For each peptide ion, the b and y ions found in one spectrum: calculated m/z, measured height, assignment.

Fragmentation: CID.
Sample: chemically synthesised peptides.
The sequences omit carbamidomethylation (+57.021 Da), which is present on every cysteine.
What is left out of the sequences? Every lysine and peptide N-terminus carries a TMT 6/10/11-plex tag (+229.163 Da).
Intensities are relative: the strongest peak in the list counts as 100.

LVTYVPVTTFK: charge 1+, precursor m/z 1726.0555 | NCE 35
523.344 3 y2
543.370 6 b3
624.392 5 y3
706.434 25 b4
725.440 13 y4
805.502 57 b5
902.555 2 b6
921.561 100 y6
1001.623 10 b7
1020.629 15 y7
1102.671 7 b8
1183.692 8 y8
1203.719 4 b9
1284.740 14 y9
1350.787 5 b10
1383.808 10 y10

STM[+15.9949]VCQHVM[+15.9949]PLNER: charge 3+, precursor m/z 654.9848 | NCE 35
506.256 18 y8^2
531.289 36 y4
545.255 64 b7^2
565.285 18 b3
594.789 55 b8^2
628.341 100 y5
664.354 9 b4
668.306 18 b9^2
773.352 9 y12^2
775.377 36 y6
830.396 9 b12^2
874.445 27 y7
894.918 27 b13^2
952.443 18 b6

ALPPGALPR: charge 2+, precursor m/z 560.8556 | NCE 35
175.119 2 y1
272.172 5 y2
301.207 44 b1
354.214 2 y7^2
385.256 2 y3
414.291 58 b2
456.293 1 y4
511.344 3 b3
513.314 4 y5
610.367 9 y6
665.418 4 b5
707.420 100 y7
736.456 16 b6
820.504 22 y8
849.540 24 b7
946.592 2 b8

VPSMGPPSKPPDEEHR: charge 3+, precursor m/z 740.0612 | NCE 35
312.178 12 y2
329.239 20 b1
440.201 1 y7^2
441.220 4 y3
513.323 1 b3
570.263 25 y4
618.830 2 y8^2
644.364 3 b4
662.346 2 y9^2
670.394 26 b9^2
685.290 1 y5
701.385 7 b5
710.873 2 y10^2
718.920 6 b10^2
759.399 9 y11^2
782.343 2 y6
787.910 8 y12^2
824.960 48 b12^2
853.430 3 y13^2
879.396 21 y7
889.482 9 b13^2
896.946 3 y14^2
945.472 100 y15^2
954.003 36 b14^2
982.523 1 b8
1022.532 14 b15^2
1323.685 1 y9
1339.781 2 b9
1420.738 1 y10